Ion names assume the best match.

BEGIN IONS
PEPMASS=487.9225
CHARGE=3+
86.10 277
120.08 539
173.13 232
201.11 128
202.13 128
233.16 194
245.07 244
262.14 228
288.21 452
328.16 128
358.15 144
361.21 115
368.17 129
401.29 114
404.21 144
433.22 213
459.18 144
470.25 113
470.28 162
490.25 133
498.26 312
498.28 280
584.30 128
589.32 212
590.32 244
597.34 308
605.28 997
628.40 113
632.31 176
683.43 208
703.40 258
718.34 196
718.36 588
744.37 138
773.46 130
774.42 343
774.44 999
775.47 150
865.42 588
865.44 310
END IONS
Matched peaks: y2 at 262.14 | y3 at 361.21 | y4 at 490.25 | y5 at 605.28 | y6 at 718.36 | y7 at 865.42 | y7^2+ at 433.22 | b3 at 328.16 | b5 at 498.26 | b6 at 597.34 | internal-DE at 245.07 | immonium L/I at 86.10 | immonium F at 120.08
Top hit: AQQGIVFLDEVDK
Probability correct: 0.99
Other possibilities: none close
Explained intensity: 44%; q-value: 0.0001; Source protein: ATP-dependent clpX-like chaperone, mitochondrial (CLPX, O76031); Protein's organism: Homo sapiens; Precursor neutral mass: 1460.746 Da

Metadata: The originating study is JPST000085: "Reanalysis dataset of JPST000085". In terms of species, the sample is from Homo sapiens. Deep single-shot proteome profiling of a human induced pluripotent stem cell line using a two-meter monolithic silica C18 capillary column without prefractionation. There are no experimental groups; runs appear to be repeated analyses of three samples. Digestion protease: trypsin. For these measurements the instrument was TripleTOF 5600.